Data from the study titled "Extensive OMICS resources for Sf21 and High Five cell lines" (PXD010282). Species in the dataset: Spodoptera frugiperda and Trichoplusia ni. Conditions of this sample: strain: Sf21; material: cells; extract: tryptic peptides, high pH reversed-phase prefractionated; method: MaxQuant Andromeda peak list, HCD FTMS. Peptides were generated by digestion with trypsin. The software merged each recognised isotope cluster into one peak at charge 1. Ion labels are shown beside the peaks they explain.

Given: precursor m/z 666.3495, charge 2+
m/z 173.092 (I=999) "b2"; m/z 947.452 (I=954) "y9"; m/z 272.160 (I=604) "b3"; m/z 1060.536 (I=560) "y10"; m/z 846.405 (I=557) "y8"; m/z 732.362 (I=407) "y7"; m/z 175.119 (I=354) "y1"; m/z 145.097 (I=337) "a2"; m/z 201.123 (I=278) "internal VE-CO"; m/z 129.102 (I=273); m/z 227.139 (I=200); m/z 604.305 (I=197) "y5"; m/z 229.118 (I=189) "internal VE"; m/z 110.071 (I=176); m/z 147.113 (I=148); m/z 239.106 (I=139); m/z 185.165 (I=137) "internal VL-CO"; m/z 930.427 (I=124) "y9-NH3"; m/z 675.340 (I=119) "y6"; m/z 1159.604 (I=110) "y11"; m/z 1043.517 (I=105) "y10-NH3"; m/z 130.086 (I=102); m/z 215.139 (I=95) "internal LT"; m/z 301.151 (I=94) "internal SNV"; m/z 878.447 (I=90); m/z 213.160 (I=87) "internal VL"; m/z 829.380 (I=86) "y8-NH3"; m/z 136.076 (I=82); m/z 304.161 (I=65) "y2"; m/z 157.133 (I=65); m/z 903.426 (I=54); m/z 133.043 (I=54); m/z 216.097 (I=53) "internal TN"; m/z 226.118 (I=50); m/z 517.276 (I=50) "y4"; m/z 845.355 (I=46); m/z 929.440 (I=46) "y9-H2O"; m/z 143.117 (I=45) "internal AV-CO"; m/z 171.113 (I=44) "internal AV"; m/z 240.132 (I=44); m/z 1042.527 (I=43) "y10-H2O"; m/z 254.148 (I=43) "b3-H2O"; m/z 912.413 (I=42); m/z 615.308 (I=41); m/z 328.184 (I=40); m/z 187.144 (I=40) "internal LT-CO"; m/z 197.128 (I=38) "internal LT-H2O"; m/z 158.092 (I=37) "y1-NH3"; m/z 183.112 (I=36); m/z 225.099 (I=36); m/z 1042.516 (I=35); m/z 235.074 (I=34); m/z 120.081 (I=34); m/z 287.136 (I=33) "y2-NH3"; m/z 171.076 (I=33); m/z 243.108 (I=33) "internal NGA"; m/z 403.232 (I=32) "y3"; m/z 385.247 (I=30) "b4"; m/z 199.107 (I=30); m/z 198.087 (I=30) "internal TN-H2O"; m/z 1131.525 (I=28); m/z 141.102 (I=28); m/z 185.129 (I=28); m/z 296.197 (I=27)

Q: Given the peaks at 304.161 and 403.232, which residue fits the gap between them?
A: With a residue mass of 99.068, valine (V) matches the gap of 99.071.

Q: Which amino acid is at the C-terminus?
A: Residue: arginine (R).

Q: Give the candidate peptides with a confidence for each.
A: TAVLTNGASNVER
Chance of being right: 0.99